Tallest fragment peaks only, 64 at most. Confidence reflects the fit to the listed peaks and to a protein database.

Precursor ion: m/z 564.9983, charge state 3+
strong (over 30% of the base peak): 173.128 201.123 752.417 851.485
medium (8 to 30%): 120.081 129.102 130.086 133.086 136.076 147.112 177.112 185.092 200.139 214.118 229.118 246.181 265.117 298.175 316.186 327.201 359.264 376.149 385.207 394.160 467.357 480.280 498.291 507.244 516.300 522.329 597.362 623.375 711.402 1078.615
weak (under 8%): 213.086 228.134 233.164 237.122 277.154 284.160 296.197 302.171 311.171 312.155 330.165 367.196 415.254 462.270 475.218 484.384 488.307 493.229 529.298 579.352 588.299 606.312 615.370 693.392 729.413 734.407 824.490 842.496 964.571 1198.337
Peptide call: TVTTLVNLVETYIVK (prob. 99%)
Error: +1.3 ppm | Share of listed intensity explained: 83% | Bond coverage: 12 of 14 | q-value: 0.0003 | From protein: BPI fold containing family A, member 2C (BSP30C, Q0PH99) | Residues the ladder does not order: T1-V2, T4-L5
Explained peaks: y1 (147.112), y2 (246.181), y3 (359.264), y4 (522.329), y5 (623.375), y6 (752.417), y7 (851.485), y8 (964.571), y9 (1078.615), b2 (201.123), b3 (302.171), b5 (516.300), b6 (615.370), b7 (729.413), b8 (842.496), y1-H2O (129.102), y1-NH3 (130.086), y6-H2O (734.407), b3-H2O (284.160), b4-H2O (385.207), b5-H2O (498.291), b6-H2O (597.362), b7-H2O (711.402), b8-H2O (824.490), a2 (173.128), a5 (488.307), int(NL-CO) (200.139), int(VN) (214.118), int(NL) (228.134), int(VE) (229.118), int(TY-CO) (237.122), int(TY) (265.117), int(YI) (277.154), int(TTL-H2O) (298.175), int(VET-H2O) (312.155), int(TTL) (316.186), int(LVN) (327.201), int(VET) (330.165), int(ETY-H2O) (376.149), int(ETY) (394.160), int(VTTL) (415.254), int(VETY) (493.229), int(ETYI) (507.244), imm. Y (136.076)

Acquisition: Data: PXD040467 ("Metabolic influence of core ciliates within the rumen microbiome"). The sample material stems from Bos taurus. Conditions of this sample: material: rumen fluid; extract: SDS lysate, in-gel tryptic digest. Proteins were digested with trypsin. Recorded on Q Exactive HF.